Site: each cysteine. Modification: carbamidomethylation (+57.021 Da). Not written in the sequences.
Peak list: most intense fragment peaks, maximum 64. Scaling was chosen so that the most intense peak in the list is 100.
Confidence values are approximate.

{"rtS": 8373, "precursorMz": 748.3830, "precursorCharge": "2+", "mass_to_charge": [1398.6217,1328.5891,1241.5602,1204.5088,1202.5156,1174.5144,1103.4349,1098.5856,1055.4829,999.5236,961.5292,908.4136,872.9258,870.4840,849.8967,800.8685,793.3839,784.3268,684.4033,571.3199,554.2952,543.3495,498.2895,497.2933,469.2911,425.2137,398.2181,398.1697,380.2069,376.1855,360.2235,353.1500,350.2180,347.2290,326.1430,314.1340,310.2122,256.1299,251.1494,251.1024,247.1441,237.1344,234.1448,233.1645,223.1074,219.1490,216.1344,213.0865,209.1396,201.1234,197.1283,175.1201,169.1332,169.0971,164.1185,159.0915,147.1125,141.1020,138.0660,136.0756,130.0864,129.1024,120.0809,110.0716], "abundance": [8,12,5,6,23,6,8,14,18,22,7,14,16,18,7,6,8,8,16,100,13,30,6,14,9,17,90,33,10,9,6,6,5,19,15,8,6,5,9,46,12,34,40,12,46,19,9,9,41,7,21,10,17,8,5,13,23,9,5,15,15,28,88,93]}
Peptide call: SYFVEWIPNNVK - very high
Modified residues: none; Elemental formula: C72H102N16O19; Mass error: +0.5 ppm; Intensity explained: 43%; Bond coverage: 8 of 11; Termini: one end was not made by the enzyme; Residues whose order the peaks leave open: S1-Y2, P8-N9, N10-V11
What each peak is: 147.1125 is y1, 360.2235 is y3, 571.3199 is y5, 684.4033 is y6, 870.4840 is y7, 999.5236 is y8, 1098.5856 is y9, 251.1024 is b2, 398.1697 is b3, 129.1024 is y1-H2O, 130.0864 is y1-NH3, 554.2952 is y5-NH3, 223.1074 is a2, 326.1430 is int(PNN), 376.1855 is int(FVE), 425.2137 is int(PNNV), 120.0809 is F immonium, 136.0756 is Y immonium, 159.0915 is W immonium

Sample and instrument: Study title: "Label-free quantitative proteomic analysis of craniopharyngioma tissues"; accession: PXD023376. Sample: Homo sapiens. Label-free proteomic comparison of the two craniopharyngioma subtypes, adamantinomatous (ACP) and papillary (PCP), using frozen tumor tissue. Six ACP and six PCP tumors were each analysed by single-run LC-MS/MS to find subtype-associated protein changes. Sample details: material: tumor tissue; clinical group: adamantinomatous craniopharyngioma. The protease used was trypsin. Which instrument and fragmentation? Q Exactive Plus and HCD.